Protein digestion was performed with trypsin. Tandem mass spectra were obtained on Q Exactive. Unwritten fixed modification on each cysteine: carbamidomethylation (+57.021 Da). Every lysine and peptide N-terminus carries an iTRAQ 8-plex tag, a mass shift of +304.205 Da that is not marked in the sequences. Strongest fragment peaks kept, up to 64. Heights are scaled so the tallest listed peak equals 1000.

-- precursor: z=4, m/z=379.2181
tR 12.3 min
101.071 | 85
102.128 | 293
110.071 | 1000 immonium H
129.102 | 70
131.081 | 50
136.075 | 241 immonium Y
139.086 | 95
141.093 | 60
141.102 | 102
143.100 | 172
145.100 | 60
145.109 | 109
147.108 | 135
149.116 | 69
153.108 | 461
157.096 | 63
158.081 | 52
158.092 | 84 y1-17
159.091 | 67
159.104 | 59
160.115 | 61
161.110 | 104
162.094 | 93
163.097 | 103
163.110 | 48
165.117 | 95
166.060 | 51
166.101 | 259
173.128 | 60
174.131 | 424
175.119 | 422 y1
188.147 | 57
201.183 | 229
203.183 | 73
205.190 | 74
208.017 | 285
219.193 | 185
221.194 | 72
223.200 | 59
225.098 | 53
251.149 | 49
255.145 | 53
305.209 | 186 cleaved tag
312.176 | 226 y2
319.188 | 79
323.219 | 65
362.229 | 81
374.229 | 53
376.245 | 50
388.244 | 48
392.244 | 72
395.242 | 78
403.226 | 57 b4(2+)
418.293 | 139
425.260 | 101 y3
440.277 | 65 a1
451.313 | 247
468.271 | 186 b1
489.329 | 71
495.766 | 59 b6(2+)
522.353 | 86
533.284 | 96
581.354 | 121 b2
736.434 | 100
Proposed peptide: YIHSANVLHR
Reliability: 99%
Lower-ranked matches: nothing close
Elemental formula: C61[13C]7H108N21[15N]O17 | Theoretical neutral mass: 1512.8468 Da | Mass error: -2.3 ppm | Matched intensity: 32% | Backbone bonds with an ion: 7 of 9 | Measured neutral mass: 1512.843 Da | Order not shown by the fragments: H3-S4, A5-N6